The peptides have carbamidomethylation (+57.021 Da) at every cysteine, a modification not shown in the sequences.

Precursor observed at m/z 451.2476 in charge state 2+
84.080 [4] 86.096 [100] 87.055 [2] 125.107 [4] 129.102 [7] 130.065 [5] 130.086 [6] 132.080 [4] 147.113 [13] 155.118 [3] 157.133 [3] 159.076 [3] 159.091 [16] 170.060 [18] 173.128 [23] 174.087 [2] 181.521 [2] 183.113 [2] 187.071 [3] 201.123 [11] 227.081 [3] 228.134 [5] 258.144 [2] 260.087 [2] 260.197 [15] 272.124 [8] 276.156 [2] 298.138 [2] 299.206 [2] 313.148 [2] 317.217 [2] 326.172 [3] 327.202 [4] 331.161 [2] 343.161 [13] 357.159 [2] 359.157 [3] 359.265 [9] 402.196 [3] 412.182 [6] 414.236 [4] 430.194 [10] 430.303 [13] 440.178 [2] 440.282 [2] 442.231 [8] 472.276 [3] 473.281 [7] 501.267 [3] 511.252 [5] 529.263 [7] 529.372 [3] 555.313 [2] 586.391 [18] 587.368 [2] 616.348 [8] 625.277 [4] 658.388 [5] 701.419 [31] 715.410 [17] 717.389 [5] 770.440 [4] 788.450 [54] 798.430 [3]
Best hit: WGGGINGIK (prob. 99%)
Calculated monoisotopic mass: 900.4818 Da
Explained intensity: 38%
Source protein: 60S ribosomal protein L7a (RPL7A, A0A125YW75)
Order taken from the database: G3-N6
Ion assignments:
84.080 [4][Imm-K-NH3] 86.096 [100][Imm-L/I] 87.055 [2][Imm-N] 125.107 [4][unassigned] 129.102 [7][y1-H2O] 130.065 [5][unassigned] 130.086 [6][y1-NH3] 132.080 [4][unassigned] 147.113 [13][y1] 155.118 [3][unassigned] 157.133 [3][unassigned] 159.076 [3][unassigned] 159.091 [16][Imm-W] 170.060 [18][unassigned] 173.128 [23][unassigned] 174.087 [2][unassigned] 181.521 [2][unassigned] 183.113 [2][unassigned] 187.071 [3][unassigned] 201.123 [11][unassigned] 227.081 [3][unassigned] 228.134 [5][int(GGI)] 258.144 [2][unassigned] 260.087 [2][unassigned] 260.197 [15][y2] 272.124 [8][unassigned] 276.156 [2][unassigned] 298.138 [2][unassigned] 299.206 [2][y3-H2O] 313.148 [2][unassigned] 317.217 [2][y3] 326.172 [3][unassigned] 327.202 [4][unassigned] 331.161 [2][unassigned] 343.161 [13][unassigned] 357.159 [2][unassigned] 359.157 [3][unassigned] 359.265 [9][unassigned] 402.196 [3][unassigned] 412.182 [6][unassigned] 414.236 [4][y4-NH3] 430.194 [10][unassigned] 430.303 [13][unassigned] 440.178 [2][unassigned] 440.282 [2][unassigned] 442.231 [8][unassigned] 472.276 [3][unassigned] 473.281 [7][unassigned] 501.267 [3][unassigned] 511.252 [5][unassigned] 529.263 [7][unassigned] 529.372 [3][unassigned] 555.313 [2][unassigned] 586.391 [18][unassigned] 587.368 [2][unassigned] 616.348 [8][unassigned] 625.277 [4][b7-NH3] 658.388 [5][y7] 701.419 [31][unassigned] 715.410 [17][y8] 717.389 [5][unassigned] 770.440 [4][unassigned] 788.450 [54][unassigned] 798.430 [3][unassigned]

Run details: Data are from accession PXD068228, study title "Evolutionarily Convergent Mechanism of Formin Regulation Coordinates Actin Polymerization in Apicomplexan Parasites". This one is from Toxoplasma gondii ME49. Conditions of this sample: strain: ME49; extract: in-gel tryptic digest. The protease here was trypsin. Instrument | Orbitrap Eclipse.